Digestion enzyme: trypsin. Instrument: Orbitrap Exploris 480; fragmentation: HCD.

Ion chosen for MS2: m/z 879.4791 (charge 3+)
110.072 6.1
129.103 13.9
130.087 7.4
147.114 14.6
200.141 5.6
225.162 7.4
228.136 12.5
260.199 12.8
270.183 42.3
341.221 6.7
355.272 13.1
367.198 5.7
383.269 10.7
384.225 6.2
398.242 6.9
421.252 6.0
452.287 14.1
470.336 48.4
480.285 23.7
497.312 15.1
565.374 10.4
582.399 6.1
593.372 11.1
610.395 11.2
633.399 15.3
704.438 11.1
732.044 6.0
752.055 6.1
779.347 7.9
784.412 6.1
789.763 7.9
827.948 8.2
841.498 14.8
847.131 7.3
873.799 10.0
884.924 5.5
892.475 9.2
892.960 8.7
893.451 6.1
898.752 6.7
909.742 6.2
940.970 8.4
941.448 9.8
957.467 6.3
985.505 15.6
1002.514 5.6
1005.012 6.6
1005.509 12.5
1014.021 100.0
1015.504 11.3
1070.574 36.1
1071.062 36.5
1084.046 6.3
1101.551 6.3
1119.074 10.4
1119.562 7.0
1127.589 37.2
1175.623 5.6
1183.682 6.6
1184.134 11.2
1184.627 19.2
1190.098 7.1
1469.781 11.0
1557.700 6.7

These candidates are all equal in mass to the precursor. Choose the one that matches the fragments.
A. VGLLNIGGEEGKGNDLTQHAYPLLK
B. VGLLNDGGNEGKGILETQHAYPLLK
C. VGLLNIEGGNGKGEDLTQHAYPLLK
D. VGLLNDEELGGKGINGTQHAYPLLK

VGLLNIGGEEGKGNDLTQHAYPLLK, option A. How many b and y ions match? 21 for A, 15 for B, 19 for C and 15 for D.

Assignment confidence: 0.99
Matched peaks: 110.072 is immonium H, 129.103 is a2, 130.087 is y1-NH3, 147.114 is y1, 200.141 is int LN-CO, 228.136 is int LN, 260.199 is y2, 270.183 is b3, 341.221 is int LLN, 355.272 is y3-H2O, 383.269 is b4, 398.242 is int GLLN, 421.252 is y7^2, 470.336 is y4, 480.285 is b5-NH3, 497.312 is b5, 582.399 is a6, 593.372 is b6-NH3, 610.395 is b6, 633.399 is y5, 704.438 is y6, 827.948 is y15^2, 841.498 is y7, 873.799 is precursor-NH3^3, 892.475 is y16^2, 985.505 is y18^2, 1002.514 is b20^2, 1005.012 is y19-H2O^2, 1005.509 is y19-NH3^2, 1014.021 is y19^2, 1084.046 is b21^2, 1119.074 is y21-NH3^2, 1127.589 is y21^2, 1175.623 is y22-NH3^2, 1183.682 is y10, 1184.134 is y22^2, 1184.627 is y22^2 iso1, 1469.781 is y13